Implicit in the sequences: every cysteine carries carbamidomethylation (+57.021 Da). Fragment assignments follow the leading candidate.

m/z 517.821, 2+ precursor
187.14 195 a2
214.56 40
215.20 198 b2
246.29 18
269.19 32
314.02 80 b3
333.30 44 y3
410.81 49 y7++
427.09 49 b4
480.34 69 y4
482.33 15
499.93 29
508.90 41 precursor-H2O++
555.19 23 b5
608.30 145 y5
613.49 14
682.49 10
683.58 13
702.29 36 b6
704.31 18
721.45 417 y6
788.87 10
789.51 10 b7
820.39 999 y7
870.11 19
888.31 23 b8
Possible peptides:
1. TLVLQFSVK, confident
Chemical formula: C49H83N11O13; Calculated mass: 1033.6172 Da; Precursor neutral mass: 1033.627 Da; Order not fixed by the main ion series: T1-L2

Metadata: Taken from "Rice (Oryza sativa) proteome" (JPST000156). Sample from Oryza sativa. Conditions of this sample: material: undifferentiated cultured cells; extract: tryptic digest; fraction: IEF fraction 5. Digestion of the proteins employed trypsin. For these measurements the instrument was LTQ Orbitrap. The fragment scans are low resolution (about ±0.5 m/z).